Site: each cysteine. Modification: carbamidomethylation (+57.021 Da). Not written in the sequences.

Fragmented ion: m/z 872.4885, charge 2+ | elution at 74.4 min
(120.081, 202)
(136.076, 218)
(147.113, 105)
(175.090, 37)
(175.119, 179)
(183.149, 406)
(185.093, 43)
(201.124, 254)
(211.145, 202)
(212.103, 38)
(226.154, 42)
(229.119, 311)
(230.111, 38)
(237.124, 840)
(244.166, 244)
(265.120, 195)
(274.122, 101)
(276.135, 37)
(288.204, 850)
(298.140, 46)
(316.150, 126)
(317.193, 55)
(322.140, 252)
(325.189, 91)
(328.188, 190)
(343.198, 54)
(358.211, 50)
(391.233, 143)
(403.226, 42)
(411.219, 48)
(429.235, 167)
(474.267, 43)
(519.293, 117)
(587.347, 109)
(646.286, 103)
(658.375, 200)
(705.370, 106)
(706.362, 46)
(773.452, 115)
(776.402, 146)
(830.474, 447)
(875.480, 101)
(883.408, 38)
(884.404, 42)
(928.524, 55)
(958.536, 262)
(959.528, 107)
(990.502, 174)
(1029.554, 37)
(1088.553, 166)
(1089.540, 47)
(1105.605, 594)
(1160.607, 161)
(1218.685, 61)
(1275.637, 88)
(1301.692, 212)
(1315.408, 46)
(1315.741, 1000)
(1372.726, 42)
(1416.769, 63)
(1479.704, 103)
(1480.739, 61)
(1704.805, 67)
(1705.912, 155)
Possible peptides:
* IDVTPIFQGSVLADIR, very high, 99%
Modified residues: none
Elemental formula: C79H130N20O24
Calculated mass: 1742.9567 Da
Error: +3.3 ppm
Share of listed intensity explained: 55%
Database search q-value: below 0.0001
Source protein: Laminin subunit beta-1 (LanB1, P11046)
Residues: 732-747
Peaks accounted for:
F immonium	120.081
y1	175.119
PI-CO internal	183.149
a2	201.124
PI internal	211.145
b2	229.119
FQ internal	276.135
y2	288.204
DVT-H2O internal	298.140
DVT internal	316.150
b3	328.188
PIF internal	358.211
b4	429.235
y4	474.267
y5	587.347
y12^2	658.375
y7	773.452
y8	830.474
y9	958.536
y10	1105.605
y11	1218.685
y12	1315.741
Apparently also in the isolation window: MAALTPGFTGADIANVCNEAALIAAR/3 at m/z 873.44, with b3 274.122, y3 317.193, y9 928.524, y10 1088.553

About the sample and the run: The sample comes from Drosophila melanogaster. Conditions of this sample: material: flight muscle. Digestion of the proteins employed trypsin. Data were collected with HCD fragmentation on Q Exactive HF.